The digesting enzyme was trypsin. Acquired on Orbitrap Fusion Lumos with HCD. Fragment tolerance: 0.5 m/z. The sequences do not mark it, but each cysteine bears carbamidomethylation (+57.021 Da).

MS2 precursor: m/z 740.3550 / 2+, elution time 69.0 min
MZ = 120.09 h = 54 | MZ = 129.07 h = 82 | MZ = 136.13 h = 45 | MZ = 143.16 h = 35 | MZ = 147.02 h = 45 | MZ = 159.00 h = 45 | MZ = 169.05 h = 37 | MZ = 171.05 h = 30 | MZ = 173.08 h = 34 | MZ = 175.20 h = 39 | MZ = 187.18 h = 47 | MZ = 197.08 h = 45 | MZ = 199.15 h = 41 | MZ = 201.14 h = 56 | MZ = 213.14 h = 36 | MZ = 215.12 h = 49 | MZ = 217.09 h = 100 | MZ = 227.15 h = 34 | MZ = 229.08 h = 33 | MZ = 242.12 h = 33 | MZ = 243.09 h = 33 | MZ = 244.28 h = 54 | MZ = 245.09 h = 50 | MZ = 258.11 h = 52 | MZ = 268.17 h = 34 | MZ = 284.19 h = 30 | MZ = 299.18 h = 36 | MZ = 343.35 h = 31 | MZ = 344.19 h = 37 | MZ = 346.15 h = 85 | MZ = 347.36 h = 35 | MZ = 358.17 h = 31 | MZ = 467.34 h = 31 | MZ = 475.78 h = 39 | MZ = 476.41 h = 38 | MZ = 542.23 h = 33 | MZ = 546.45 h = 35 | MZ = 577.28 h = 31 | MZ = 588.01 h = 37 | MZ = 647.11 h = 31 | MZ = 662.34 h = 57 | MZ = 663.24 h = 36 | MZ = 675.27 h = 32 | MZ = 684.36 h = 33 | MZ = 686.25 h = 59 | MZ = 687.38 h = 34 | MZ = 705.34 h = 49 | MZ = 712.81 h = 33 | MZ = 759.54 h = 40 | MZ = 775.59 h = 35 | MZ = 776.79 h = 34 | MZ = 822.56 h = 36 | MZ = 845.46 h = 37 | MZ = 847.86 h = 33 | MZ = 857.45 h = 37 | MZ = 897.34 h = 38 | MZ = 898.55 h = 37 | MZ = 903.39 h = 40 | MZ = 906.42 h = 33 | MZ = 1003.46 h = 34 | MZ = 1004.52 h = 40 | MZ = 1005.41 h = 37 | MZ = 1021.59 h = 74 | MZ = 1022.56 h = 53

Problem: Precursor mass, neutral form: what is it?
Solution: 1478.695 Da. Working: subtract the proton mass 1.00728 from the m/z, then multiply by 2.

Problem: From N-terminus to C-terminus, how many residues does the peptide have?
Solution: 12 residues long.

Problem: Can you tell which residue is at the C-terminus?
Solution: The residue is lysine (K).

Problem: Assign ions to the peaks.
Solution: {"147.02": "y1+", "476.41": "y4+", "662.34": "y5+", "775.59": "y6+", "906.42": "y7+", "1021.59": "y8+", "217.09": "b2+", "346.15": "b3+", "705.34": "b6+", "1004.52": "b8+", "129.07": "y1-H2O+", "159.00": "W immonium", "1022.56": "y8+ isotope"}

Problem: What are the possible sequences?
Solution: TDEIDMLWELSK (98%)

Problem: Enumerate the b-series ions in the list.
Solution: b2, b3, b6 and b8.